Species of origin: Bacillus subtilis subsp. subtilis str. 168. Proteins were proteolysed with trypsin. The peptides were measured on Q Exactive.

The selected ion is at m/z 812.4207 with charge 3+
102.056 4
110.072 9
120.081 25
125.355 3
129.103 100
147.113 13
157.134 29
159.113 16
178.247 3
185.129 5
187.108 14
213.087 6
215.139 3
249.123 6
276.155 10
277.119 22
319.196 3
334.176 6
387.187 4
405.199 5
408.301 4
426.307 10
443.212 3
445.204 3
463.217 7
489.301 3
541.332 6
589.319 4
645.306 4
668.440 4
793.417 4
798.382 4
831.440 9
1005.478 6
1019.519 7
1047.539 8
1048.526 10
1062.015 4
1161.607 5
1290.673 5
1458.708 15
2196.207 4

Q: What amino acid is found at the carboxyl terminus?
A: Lysine (K).

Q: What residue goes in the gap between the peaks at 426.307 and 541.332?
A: Observed difference: 115.025. Matching residue: aspartate (D). Residue mass: 115.027.

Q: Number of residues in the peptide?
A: 22 amino acid residues.

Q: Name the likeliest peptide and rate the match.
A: {"ALKLDGIEHPDVQGMIEAIEEK": "confident"}

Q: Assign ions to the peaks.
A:
- 147.11: y1
- 276.16: y2
- 405.20: y3
- 589.32: y5
- 831.44: y7
- 1019.52: y9
- 1458.71: y13
- 798.38: y14^2
- 1005.48: y18^2
- 1062.02: y19^2
- 185.13: b2
- 426.31: b4
- 541.33: b5
- 129.10: y1-H2O
- 387.19: y3-H2O
- 408.30: b4-H2O
- 157.13: a2
- 443.21: int EAIE
- 102.06: Imm-E
- 110.07: Imm-H

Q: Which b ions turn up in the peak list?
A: b2, b4 and b5.

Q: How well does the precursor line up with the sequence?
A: Calculated m/z 812.4211 implies an error of -0.5 ppm.

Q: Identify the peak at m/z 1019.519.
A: That peak, m/z 1019.519, is y9: the last 9 residues (GMIEAIEEK), charge 1+.

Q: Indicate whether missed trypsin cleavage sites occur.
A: Yes, 1; the enzyme did not cut after K3.